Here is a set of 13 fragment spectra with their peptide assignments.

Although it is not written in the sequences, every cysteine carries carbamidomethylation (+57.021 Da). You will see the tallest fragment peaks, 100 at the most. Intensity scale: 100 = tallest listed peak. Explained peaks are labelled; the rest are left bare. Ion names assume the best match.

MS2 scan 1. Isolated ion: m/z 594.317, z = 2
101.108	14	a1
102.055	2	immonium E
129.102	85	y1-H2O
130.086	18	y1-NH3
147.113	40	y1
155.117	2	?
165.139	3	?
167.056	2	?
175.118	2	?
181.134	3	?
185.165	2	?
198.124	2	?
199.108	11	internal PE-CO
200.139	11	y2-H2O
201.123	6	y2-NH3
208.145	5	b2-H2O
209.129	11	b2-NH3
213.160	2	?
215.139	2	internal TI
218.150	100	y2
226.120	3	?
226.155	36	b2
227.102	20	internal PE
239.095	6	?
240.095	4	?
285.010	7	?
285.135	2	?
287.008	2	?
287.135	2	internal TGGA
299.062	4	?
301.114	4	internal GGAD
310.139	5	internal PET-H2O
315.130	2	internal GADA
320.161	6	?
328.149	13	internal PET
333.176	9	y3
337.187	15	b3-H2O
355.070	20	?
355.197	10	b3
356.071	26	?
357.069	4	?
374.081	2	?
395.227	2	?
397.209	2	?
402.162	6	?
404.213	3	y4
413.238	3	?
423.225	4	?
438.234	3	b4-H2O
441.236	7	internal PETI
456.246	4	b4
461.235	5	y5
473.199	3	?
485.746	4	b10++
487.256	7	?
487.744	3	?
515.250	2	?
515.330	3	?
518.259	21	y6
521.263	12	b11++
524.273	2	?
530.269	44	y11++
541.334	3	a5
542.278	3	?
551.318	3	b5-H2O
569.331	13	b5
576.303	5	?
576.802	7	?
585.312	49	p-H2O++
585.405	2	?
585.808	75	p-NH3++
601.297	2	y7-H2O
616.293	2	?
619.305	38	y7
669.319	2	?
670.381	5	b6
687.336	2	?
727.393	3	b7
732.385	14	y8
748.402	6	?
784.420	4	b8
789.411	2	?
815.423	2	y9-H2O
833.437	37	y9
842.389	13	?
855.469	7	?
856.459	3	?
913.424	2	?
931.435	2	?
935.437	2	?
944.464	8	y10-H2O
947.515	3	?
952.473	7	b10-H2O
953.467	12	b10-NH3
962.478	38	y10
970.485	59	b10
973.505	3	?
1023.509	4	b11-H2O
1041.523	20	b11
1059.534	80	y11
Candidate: KPETITGGADAK (0.99)
Modified residues: none
Explained intensity: 83%
Observed mass: 1186.619 Da

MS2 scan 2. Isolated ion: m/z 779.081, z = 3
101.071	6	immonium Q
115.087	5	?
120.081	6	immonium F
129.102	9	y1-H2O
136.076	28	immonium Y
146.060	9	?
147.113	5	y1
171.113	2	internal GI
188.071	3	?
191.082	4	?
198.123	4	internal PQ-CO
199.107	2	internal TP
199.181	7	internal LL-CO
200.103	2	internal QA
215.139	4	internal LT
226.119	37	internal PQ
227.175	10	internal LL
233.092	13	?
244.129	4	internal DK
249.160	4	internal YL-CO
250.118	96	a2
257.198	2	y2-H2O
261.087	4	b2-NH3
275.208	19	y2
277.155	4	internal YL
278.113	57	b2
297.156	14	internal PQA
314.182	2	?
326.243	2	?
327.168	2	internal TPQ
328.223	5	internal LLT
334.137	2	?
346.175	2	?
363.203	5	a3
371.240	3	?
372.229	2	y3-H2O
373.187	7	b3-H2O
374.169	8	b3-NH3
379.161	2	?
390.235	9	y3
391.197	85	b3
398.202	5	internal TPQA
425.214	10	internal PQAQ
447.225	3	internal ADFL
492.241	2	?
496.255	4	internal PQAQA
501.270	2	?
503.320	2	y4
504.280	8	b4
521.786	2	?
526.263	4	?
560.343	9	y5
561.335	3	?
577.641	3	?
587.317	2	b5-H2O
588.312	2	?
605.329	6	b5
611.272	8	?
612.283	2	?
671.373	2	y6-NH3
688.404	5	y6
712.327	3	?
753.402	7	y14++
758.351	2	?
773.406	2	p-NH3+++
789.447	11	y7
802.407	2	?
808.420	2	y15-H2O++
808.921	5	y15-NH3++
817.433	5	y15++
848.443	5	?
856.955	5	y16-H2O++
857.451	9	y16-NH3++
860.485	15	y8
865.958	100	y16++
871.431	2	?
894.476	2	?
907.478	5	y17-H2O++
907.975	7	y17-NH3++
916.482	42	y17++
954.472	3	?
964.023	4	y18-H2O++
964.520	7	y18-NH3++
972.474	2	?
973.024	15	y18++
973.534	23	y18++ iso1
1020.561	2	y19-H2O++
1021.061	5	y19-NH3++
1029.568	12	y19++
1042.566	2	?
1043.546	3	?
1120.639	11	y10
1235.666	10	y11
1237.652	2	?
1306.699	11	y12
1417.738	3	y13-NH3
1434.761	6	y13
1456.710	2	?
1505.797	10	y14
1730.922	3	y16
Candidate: NYLLTPQAQADFLATQGIDKK (0.99)
Modified residues: none
Explained intensity: 89%
Observed mass: 2334.221 Da

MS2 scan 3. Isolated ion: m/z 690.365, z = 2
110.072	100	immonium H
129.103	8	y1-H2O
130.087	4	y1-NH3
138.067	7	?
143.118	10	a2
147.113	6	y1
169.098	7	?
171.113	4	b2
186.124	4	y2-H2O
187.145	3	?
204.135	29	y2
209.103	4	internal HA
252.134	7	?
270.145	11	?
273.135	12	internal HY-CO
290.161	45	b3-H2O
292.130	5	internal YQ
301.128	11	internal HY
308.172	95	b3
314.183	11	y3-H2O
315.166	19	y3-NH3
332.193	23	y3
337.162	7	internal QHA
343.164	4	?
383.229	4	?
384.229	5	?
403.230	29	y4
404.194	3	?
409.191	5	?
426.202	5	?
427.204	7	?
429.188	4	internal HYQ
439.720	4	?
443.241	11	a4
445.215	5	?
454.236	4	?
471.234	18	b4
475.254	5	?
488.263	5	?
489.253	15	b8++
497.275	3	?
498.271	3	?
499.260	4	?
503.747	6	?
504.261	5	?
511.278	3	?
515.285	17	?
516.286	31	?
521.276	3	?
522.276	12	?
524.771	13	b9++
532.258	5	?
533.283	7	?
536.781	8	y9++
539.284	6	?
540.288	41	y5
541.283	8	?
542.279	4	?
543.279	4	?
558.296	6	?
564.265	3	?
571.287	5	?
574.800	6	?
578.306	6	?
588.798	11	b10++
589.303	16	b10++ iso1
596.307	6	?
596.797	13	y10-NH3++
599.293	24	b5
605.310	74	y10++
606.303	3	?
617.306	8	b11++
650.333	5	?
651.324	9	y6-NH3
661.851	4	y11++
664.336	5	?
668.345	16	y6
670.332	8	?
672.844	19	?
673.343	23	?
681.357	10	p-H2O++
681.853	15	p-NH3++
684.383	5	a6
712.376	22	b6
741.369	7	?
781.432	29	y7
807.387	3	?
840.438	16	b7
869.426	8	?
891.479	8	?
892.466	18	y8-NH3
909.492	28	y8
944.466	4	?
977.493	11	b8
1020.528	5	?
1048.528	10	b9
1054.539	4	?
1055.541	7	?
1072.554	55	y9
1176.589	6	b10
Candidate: GLHYQIQHAQGK (0.99)
Modified residues: none
Explained intensity: 73%
Observed mass: 1378.715 Da

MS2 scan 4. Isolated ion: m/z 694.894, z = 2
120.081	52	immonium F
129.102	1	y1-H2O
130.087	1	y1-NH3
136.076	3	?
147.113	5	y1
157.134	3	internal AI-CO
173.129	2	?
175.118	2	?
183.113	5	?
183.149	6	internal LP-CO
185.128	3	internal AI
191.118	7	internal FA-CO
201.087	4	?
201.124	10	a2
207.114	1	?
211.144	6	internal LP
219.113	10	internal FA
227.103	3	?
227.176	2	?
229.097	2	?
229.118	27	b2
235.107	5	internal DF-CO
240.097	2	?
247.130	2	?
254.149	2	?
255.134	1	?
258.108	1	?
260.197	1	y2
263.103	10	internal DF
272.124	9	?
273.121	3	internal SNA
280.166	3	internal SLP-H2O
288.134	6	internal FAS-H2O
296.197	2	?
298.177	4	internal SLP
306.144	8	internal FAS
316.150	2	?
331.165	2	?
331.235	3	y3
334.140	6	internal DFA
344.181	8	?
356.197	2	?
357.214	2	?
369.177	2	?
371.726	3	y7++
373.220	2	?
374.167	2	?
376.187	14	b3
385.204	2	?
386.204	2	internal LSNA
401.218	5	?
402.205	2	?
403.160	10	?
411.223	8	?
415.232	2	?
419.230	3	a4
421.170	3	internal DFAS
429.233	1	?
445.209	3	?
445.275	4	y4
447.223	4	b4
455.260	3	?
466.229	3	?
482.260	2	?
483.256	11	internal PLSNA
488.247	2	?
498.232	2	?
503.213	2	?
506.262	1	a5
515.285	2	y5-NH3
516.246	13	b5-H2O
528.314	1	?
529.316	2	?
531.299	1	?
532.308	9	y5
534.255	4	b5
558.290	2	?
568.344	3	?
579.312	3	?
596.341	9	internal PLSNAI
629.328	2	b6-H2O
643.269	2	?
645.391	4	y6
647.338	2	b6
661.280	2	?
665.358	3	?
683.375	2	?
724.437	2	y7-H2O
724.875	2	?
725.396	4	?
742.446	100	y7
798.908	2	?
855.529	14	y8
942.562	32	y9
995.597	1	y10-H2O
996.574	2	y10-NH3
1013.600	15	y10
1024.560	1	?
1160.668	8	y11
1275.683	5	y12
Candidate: IDFASLPLSNAIK (0.99)
Modified residues: none
Explained intensity: 77%
Observed mass: 1387.773 Da

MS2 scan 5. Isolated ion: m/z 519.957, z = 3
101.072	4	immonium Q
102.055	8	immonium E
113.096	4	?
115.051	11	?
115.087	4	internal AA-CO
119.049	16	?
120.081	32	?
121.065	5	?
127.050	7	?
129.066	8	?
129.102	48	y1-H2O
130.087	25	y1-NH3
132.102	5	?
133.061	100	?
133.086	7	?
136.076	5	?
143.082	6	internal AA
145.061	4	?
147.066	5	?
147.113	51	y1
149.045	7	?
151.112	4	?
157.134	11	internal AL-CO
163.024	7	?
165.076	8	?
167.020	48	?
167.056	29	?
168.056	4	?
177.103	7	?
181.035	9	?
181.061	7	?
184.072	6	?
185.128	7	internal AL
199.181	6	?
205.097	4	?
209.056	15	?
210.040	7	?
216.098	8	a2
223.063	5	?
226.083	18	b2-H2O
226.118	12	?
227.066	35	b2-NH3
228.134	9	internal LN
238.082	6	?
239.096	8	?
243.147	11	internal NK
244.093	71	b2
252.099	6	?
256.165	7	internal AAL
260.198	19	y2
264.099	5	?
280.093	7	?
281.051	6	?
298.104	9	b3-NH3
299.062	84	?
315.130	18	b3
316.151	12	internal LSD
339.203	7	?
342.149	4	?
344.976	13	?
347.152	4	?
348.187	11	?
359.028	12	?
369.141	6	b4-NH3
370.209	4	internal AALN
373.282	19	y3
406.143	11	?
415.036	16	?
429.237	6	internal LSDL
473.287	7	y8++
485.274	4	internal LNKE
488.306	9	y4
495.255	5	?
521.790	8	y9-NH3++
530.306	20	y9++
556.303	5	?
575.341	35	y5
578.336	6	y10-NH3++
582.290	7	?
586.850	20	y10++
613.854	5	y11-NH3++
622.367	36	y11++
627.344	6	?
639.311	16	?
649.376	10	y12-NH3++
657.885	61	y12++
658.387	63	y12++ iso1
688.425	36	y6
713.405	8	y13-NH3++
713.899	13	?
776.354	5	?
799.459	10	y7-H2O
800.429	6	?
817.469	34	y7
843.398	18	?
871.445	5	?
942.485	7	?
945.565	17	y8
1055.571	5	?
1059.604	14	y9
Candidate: DQAALNKELSDLLK (0.99)
Modified residues: none
Explained intensity: 54%
Observed mass: 1556.849 Da

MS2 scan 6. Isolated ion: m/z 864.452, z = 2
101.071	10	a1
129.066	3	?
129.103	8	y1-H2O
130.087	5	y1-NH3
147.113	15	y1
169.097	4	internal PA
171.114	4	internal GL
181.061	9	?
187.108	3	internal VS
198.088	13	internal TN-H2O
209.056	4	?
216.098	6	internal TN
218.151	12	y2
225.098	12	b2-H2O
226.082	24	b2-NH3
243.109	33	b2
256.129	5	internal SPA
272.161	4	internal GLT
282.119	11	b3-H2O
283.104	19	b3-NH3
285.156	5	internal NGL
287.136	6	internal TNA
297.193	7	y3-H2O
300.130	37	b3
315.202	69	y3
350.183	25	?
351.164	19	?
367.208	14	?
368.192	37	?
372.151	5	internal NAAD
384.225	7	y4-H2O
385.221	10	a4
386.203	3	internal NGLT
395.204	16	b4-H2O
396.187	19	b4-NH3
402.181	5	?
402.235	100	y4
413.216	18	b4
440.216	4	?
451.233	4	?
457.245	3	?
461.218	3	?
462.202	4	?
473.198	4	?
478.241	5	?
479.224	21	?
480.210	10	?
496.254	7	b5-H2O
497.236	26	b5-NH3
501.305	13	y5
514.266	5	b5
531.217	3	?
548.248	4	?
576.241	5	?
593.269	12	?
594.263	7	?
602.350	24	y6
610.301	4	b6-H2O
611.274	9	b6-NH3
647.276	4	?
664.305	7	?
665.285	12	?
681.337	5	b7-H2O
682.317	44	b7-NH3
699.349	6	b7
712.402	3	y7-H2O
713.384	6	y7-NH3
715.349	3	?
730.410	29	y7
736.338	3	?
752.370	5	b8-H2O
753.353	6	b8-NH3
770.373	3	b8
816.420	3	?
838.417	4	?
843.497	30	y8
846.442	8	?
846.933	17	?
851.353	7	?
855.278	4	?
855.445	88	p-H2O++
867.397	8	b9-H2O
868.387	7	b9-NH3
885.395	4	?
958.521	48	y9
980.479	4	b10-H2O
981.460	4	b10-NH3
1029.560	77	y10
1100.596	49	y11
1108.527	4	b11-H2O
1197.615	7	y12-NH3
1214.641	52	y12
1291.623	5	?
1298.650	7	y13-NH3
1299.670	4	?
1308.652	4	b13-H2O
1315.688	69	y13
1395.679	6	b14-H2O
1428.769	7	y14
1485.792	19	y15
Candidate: QNGLTNAADIQTVSPAK (0.99)
Modified residues: none
Explained intensity: 80%
Observed mass: 1726.889 Da

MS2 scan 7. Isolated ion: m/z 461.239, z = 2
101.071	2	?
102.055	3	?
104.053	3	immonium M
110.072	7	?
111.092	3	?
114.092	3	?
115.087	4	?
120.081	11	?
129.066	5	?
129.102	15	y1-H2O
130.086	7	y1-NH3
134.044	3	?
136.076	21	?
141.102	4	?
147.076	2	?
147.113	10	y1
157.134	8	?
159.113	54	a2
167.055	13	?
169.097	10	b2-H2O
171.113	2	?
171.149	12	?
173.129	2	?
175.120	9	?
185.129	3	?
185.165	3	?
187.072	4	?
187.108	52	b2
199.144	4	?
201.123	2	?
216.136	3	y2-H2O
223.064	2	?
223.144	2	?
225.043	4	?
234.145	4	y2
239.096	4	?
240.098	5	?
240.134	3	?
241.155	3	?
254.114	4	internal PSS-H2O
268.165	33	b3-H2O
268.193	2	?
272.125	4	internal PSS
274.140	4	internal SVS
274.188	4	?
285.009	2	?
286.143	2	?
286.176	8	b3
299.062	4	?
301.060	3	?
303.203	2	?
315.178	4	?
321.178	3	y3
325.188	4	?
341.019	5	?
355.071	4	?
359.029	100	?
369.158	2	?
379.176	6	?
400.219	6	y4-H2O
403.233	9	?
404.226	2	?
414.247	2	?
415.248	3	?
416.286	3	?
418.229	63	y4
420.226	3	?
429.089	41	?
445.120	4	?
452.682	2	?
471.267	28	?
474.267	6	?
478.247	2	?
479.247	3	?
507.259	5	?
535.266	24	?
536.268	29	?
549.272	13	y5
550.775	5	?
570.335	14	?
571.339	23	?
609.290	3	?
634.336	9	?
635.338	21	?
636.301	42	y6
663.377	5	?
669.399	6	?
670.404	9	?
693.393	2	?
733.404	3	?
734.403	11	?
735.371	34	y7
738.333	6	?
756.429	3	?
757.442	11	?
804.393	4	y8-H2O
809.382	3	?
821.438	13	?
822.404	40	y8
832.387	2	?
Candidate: VSVSMPSSK (0.99)
Modified residues: none
Explained intensity: 40%
Observed mass: 920.463 Da

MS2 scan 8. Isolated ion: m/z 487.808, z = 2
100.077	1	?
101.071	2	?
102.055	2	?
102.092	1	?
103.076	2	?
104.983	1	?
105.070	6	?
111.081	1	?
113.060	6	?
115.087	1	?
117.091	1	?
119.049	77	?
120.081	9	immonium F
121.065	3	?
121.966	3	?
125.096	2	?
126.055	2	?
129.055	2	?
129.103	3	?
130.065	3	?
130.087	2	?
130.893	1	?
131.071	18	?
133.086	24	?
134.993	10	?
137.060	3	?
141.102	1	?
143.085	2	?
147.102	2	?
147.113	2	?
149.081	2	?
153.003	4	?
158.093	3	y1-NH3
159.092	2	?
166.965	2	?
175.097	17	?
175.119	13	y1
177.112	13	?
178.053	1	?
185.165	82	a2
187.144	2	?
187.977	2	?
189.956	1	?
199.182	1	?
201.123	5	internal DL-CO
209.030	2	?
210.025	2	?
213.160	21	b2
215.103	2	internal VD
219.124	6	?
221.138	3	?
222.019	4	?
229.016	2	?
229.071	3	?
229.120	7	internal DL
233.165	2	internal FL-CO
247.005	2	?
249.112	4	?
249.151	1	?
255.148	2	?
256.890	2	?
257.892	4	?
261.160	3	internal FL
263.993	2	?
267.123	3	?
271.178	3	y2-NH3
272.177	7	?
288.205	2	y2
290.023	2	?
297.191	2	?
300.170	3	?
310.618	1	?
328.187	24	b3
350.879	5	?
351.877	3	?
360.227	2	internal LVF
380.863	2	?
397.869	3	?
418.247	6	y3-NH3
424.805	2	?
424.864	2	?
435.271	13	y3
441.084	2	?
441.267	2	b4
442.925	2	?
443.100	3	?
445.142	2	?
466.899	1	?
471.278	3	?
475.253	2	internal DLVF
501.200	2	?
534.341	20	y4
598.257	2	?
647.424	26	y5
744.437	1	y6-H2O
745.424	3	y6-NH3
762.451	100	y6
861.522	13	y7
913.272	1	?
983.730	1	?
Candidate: LVDLVFLR (0.99)
Modified residues: none
Explained intensity: 53%
Observed mass: 973.601 Da

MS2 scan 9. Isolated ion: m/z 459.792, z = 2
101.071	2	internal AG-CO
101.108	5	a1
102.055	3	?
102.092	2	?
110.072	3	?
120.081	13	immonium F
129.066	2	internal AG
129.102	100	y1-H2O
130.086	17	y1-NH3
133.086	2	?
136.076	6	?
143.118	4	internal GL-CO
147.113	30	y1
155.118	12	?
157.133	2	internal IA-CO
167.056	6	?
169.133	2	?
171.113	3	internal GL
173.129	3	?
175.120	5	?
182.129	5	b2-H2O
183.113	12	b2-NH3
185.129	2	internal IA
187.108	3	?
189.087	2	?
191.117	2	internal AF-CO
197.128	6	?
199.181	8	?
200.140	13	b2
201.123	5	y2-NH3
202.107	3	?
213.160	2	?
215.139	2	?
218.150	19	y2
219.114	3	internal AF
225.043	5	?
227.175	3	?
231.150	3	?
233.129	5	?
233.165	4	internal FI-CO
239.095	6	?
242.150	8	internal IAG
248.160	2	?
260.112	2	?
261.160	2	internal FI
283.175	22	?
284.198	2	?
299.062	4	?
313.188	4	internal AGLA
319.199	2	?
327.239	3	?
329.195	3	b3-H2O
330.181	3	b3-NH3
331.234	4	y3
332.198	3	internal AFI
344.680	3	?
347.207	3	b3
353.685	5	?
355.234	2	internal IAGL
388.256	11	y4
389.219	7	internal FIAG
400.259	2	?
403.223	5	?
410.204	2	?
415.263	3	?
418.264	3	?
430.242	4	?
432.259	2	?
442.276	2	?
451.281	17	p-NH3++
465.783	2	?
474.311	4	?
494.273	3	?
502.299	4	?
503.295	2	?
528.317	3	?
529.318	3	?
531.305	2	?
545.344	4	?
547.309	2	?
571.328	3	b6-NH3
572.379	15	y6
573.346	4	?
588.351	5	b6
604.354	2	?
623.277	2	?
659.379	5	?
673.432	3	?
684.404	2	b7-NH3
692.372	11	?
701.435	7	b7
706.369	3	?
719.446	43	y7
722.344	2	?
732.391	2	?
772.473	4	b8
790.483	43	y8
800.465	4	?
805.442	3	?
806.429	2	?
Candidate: KAFIAGLAK (0.99)
Modified residues: none
Explained intensity: 65%
Observed mass: 917.569 Da

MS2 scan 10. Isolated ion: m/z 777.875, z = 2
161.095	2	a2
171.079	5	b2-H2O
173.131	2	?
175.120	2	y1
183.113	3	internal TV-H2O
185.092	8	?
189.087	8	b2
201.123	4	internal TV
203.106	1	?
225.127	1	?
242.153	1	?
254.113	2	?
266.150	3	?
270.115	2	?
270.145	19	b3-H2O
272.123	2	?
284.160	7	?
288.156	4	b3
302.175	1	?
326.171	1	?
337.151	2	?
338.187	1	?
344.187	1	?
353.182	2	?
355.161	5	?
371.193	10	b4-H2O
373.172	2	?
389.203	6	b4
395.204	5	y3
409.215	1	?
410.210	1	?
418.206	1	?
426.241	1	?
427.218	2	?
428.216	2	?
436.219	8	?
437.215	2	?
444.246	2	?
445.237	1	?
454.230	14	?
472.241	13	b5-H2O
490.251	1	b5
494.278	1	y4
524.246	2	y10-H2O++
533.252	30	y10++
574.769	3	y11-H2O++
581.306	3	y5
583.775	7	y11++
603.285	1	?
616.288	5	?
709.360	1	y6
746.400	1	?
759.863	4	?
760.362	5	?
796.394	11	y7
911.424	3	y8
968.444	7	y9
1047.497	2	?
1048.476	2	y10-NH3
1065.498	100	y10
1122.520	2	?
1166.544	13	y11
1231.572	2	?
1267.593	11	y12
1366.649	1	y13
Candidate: STVTTPGDSQSVGYR (0.99)
Modified residues: none
Explained intensity: 74%
Observed mass: 1553.735 Da

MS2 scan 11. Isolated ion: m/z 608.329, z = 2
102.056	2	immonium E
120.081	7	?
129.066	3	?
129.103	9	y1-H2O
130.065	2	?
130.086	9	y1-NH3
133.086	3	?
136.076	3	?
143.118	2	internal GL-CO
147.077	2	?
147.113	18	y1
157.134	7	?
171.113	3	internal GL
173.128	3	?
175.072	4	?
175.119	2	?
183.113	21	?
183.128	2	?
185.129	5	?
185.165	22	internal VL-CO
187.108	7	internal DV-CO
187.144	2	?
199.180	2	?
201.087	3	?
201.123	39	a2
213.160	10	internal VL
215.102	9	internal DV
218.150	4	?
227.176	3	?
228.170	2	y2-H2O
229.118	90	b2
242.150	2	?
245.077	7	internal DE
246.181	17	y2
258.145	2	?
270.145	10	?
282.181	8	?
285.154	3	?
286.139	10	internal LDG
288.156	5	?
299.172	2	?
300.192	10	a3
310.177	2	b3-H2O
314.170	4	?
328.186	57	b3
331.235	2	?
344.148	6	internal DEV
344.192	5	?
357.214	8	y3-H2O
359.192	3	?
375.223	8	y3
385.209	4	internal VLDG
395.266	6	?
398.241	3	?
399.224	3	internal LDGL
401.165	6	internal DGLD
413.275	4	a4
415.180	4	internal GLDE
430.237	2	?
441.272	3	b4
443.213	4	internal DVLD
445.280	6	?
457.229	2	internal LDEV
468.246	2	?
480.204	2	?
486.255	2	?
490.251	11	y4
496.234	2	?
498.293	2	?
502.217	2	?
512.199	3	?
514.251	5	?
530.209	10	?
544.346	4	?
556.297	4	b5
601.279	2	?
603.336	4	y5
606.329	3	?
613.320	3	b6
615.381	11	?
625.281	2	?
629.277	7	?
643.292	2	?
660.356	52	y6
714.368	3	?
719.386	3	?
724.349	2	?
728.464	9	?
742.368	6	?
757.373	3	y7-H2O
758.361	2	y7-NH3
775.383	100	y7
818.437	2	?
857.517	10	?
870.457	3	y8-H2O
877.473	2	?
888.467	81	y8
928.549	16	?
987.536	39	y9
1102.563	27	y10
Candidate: LDVLDGLDEVK (0.99)
Modified residues: none
Explained intensity: 74%
Observed mass: 1214.643 Da

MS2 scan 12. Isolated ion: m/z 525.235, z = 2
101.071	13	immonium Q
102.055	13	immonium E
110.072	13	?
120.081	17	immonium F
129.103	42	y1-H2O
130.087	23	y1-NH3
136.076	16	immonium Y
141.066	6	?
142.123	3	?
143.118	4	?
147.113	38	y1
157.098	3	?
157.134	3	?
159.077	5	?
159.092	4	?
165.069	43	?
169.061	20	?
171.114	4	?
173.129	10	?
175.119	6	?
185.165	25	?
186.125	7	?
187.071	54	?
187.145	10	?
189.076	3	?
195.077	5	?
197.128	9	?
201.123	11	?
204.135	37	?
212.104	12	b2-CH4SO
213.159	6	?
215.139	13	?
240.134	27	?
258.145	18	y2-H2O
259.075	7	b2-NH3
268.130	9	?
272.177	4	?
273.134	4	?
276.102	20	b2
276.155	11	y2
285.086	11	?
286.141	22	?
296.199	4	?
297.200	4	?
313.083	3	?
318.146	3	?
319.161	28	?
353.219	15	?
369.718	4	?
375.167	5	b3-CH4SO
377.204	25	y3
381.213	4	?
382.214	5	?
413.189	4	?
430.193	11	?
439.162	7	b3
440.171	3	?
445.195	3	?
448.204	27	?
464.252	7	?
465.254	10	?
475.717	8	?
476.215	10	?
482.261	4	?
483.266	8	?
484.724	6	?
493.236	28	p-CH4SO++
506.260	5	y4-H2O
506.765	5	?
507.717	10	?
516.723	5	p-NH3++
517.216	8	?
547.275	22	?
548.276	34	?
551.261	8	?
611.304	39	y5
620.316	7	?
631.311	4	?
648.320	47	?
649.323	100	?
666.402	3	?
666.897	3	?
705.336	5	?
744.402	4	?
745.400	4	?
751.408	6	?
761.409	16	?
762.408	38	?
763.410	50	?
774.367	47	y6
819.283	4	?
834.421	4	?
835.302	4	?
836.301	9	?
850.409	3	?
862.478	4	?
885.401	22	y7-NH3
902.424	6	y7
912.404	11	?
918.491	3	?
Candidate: M[+15.9949]QYSFTEK (0.99)
Modified residues: oxidation on M1
Explained intensity: 30%
Observed mass: 1048.455 Da

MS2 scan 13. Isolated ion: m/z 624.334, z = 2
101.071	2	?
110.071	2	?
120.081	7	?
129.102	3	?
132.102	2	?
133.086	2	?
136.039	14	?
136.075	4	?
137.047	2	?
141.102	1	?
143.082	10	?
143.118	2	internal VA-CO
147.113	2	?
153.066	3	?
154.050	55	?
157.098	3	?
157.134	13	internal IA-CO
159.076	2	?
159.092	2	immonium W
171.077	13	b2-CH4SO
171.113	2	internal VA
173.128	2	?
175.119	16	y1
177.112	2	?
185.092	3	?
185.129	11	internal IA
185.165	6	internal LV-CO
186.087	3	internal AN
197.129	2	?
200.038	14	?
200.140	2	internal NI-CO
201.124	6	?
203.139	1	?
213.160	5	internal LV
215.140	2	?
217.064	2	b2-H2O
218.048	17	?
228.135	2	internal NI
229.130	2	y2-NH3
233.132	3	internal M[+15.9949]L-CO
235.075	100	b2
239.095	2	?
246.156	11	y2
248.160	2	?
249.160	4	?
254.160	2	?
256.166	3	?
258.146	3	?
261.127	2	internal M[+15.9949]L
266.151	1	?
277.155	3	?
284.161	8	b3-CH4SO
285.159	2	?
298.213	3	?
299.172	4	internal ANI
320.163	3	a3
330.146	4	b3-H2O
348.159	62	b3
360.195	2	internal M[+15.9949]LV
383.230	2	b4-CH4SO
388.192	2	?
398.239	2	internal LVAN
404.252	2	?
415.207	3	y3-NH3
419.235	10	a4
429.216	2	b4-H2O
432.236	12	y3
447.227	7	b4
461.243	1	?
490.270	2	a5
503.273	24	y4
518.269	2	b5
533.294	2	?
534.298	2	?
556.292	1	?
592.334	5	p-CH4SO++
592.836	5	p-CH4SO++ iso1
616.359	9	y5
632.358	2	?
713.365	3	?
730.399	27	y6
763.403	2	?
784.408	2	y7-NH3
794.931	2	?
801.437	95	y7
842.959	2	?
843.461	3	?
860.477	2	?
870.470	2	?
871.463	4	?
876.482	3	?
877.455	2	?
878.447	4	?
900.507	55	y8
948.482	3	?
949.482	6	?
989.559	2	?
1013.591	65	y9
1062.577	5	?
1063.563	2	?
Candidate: SM[+15.9949]LVANIAWAR (0.99)
Modified residues: oxidation on M2
Explained intensity: 71%
Observed mass: 1246.653 Da

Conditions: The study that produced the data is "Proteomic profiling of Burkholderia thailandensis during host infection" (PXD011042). The study covers Homo sapiens and Burkholderia thailandensis. The study applies BONCAT labelling (azidonorleucine incorporated through an engineered methionyl-tRNA synthetase, then biotin click chemistry and streptavidin enrichment) to Burkholderia thailandensis. It profiles the bacterial proteome during infection of A549 human lung epithelial cells and compares it with bacterial monoculture in LB. Input lysates and enriched eluates were analysed, with three biological replicates per condition for the quantitative comparison. Enzymatic digestion was performed using trypsin. Instrument used: Q Exactive.